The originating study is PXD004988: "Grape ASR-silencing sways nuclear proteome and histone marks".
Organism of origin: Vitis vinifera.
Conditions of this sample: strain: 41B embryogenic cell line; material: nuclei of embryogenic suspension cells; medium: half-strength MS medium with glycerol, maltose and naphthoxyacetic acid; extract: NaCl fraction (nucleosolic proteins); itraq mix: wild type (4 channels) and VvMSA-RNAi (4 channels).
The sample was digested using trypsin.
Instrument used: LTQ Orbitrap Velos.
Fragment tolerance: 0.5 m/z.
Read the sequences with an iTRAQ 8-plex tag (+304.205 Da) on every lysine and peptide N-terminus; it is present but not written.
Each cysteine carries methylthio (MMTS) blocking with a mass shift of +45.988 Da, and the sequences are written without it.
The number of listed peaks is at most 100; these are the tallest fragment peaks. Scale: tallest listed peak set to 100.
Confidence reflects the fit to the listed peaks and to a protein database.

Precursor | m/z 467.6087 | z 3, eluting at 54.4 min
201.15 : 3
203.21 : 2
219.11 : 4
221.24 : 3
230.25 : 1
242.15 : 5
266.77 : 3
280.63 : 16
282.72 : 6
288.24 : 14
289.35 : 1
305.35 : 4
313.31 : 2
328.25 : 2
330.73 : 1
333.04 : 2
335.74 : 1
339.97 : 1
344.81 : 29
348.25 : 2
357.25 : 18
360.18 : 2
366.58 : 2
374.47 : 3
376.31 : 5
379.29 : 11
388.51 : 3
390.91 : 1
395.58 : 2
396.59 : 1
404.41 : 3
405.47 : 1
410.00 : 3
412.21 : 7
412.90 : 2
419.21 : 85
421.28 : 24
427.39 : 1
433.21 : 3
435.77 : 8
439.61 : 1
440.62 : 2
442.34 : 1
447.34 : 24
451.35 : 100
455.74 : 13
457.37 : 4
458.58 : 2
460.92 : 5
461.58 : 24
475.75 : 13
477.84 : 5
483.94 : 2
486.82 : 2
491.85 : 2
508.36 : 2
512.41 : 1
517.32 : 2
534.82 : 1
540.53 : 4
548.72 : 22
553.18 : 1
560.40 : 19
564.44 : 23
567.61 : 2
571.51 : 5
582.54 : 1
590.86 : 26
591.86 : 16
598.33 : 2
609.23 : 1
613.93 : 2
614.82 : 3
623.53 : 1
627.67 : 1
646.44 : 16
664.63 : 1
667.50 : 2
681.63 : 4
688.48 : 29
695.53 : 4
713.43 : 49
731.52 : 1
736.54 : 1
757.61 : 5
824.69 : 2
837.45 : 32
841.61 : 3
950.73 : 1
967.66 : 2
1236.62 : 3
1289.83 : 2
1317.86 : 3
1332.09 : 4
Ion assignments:
  451.35 y1 +K
  564.44 y2 +L
  282.72 y2++
  713.43 y3 +C
  357.25 y3++
  841.61 y4 +Q
  421.28 y4++
  477.84 y5++ +I
  376.31 b1 +A
  447.34 b2 +A
  560.40 b3 +I
  280.63 b3++
  688.48 b4 +Q
  344.81 b4++
  837.45 b5 +C
  419.21 b5++
  475.75 b6++ +L
  348.25 a1
  461.58 precursor-H2O+++
Candidates: {"AAIQCLK": "98%"}
PTMs: only the fixed ones
Intensity explained: 64%
Backbone bonds with an ion: 6 of 6
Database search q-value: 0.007
Residues the ladder does not order: none